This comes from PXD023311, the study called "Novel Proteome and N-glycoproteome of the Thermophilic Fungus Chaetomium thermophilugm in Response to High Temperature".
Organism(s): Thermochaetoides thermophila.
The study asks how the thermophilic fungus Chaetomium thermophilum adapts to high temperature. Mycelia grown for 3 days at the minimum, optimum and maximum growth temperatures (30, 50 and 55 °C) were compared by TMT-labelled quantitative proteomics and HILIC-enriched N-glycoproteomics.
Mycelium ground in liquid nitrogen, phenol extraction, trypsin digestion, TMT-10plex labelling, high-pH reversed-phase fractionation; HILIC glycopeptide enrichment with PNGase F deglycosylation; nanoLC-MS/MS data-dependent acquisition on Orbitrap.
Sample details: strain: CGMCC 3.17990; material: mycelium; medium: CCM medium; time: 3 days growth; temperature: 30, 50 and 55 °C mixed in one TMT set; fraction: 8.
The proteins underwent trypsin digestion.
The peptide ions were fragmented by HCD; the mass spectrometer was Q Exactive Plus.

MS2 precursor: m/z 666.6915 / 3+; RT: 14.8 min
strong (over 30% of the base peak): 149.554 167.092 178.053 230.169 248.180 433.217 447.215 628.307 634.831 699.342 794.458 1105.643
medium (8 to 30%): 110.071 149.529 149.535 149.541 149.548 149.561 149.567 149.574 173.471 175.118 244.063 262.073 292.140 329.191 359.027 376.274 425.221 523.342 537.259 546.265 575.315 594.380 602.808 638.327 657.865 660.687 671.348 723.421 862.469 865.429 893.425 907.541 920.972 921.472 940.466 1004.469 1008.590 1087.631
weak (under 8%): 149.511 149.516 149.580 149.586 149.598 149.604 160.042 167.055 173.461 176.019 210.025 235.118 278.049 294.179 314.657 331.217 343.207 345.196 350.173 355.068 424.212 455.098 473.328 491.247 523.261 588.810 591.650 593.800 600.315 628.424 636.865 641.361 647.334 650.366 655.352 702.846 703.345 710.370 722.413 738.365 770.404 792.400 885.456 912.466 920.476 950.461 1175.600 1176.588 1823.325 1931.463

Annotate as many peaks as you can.
- y1, 376.274
- y2, 523.342
- y3, 594.380
- y4, 723.421
- y5, 794.458
- y6, 907.541
- y7, 1008.590
- y8, 1105.643
- y9²⁺, 650.366
- b1, 331.217
- b2, 491.247
- b3, 628.307
- b3²⁺, 314.657
- b4, 699.342
- b4²⁺, 350.173
- b5, 893.425
- b5²⁺, 447.215
- b7²⁺, 546.265
- b8²⁺, 602.808
- b9²⁺, 638.327
- b10²⁺, 702.846
- b11²⁺, 738.365
- y8-H2O, 1087.631
- y9-H2O²⁺, 641.361
- b7-H2O²⁺, 537.259
- b8-H2O²⁺, 593.800
- a3, 600.315
- a4, 671.348
- a5, 865.429
- precursor-H2O³⁺, 660.687
- internal-H[Carbamidomethyl]P, 292.140
- immonium H, 110.071
- tag ion, 230.169
- b10²⁺ 13C, 703.345

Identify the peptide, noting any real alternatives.
[TMT6plex]-TC[Carbamidomethyl]HAH[Carbamidomethyl]PTLAEAFK[TMT6plex]
Confidence: good
Other contenders: none in contention

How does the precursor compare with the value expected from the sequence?
The error is -1.6 ppm relative to the theoretical m/z of 666.6926.

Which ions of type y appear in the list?
y1, y2, y3, y4, y5, y6, y7, y8 and y9.

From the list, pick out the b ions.
b1, b2, b3, b4, b5, b7, b8, b9, b10 and b11.

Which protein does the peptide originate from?
Dihydrolipoamide dehydrogenase (CTHT_0048590, G0SB20, Chaetomium thermophilum), residues 479 to 491.